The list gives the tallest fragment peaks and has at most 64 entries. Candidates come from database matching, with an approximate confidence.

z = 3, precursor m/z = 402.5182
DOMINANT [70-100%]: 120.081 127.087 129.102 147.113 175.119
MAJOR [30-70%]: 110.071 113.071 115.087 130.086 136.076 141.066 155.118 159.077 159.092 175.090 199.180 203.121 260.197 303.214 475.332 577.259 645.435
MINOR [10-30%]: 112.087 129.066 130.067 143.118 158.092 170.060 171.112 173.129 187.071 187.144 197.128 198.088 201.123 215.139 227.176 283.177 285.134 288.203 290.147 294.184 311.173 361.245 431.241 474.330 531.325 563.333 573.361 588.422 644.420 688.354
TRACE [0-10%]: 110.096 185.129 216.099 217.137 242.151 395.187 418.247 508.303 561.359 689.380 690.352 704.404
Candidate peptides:
#1 AMGEEAWHFK	0.90
Backbone bonds with an ion: 4 of 9
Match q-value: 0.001
Source protein: Neural cell adhesion molecule 1 (NCAM1, G1SQI4)
Location: 547-556
Species: Oryctolagus cuniculus
Observed mass: 1204.533 Da
Order taken from the database: A1-E5, A6-W7
Peak identities: imm(H) at 110.071 | imm(F) at 120.081 | y1-H2O at 129.102 | y1-NH3 at 130.086 | y1 at 147.113 | imm(W) at 159.092 | a2 at 175.090 | y2 at 294.184 | y3 at 431.241 | y5 at 688.354

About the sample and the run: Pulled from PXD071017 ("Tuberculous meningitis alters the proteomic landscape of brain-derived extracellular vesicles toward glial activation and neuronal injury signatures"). Organism: Oryctolagus cuniculus. Experimental condition: material: brain-derived extracellular vesicles. The sample was digested using trypsin. Spectra were acquired on Orbitrap Exploris 240.